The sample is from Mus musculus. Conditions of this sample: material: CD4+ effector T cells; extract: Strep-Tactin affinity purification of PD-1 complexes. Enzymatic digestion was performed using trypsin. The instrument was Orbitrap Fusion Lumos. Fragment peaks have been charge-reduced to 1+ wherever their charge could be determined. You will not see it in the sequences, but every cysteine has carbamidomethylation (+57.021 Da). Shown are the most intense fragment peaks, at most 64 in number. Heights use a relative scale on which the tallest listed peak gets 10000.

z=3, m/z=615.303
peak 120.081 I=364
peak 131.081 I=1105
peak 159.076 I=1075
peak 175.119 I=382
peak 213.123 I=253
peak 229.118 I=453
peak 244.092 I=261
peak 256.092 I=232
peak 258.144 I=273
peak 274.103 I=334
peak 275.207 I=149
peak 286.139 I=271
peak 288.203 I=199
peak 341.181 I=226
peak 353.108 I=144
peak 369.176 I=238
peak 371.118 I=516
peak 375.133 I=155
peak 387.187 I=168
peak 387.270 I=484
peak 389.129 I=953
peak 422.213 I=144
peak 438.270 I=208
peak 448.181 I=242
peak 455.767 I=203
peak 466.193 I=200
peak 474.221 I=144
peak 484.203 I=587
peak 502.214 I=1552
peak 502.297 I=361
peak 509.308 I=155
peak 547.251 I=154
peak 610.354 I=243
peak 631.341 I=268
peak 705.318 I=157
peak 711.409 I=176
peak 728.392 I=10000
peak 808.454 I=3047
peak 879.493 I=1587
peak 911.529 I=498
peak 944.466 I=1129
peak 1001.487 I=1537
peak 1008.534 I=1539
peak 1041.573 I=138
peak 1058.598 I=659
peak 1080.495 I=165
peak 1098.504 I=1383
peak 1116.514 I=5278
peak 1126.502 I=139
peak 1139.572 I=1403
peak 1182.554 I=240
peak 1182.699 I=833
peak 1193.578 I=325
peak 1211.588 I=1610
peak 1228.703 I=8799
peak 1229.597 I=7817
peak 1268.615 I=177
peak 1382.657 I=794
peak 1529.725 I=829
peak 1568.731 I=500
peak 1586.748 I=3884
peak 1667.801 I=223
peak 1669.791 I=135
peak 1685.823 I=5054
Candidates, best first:
* SAVGFNEMEAPTTAYKK | very strong
Mods: none
Explained intensity: 32%
Protein match: Hematopoietic lineage cell-specific protein (Hcls1, P49710)
Protein's organism: Mus musculus
Measured neutral mass: 1842.887 Da
Residues the ladder does not order: S1-A2
What each peak is: y2 = 275.207, y3 = 438.270, y4 = 509.308, y5 = 610.354, y6 = 711.409, y7 = 808.454, y8 = 879.493, y9 = 1008.534, y10 = 1139.572, y11 = 1268.615, y12 = 1382.657, y13 = 1529.725, y14 = 1586.748, y15 = 1685.823, b2 = 159.076, b3 = 258.144, b7 = 705.318, y14-H2O = 1568.731, y15-H2O = 1667.801, a2 = 131.081, int(NEM) = 375.133, int(GFNE) = 448.181, F immonium = 120.081